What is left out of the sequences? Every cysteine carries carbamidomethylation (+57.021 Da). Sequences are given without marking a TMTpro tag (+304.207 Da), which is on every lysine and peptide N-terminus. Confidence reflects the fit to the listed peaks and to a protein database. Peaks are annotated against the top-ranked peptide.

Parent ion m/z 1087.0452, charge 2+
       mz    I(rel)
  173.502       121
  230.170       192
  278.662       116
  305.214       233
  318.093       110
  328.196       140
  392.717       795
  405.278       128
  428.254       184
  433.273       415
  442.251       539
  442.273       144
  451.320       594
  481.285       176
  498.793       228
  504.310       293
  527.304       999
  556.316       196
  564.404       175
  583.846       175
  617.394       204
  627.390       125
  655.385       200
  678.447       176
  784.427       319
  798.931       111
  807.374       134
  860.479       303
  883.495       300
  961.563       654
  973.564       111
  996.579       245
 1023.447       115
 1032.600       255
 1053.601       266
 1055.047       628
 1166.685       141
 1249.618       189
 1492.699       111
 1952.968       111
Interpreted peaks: 433.273 -> b1, 504.310 -> b2, 617.394 -> b3, 860.479 -> b5, 973.564 -> b6, 807.374 -> y7-64, 1023.447 -> y9-64, 1249.618 -> y11-64, 1492.699 -> y13-64, 405.278 -> a1, 1055.047 -> precursor-64^2, 305.214 -> cleaved tag
Proposed sequence: QALQDLLSEYM(+15.99)NNTGR
P(correct): 90%
Alternative assignments: none in contention
Error: -2.2 ppm; Share of listed intensity explained: 27%; Cleavages seen: 5 of 15; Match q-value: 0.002; Species: Rattus norvegicus; Neutral mass: 2172.076 Da; Order taken from the database: Q4-D5, L7-R16
Further peaks fit a co-eluting peptide: HNVEVLGILSDDVETDSVAPGENLK (3+, m/z 1086.92): 451.320 -> y1, 556.316 -> b2, 564.404 -> y2, 655.385 -> b3, 678.447 -> y3, 784.427 -> b4, 883.495 -> b5, 961.563 -> y6, 996.579 -> b6, 1032.600 -> y7, 1053.601 -> b7, 1166.685 -> b8

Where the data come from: The origin of the sample is Rattus norvegicus. Sample details: material: whole brain. Digestion was done with trypsin. Mass spectrometer: Orbitrap Fusion. Fragmentation method: HCD.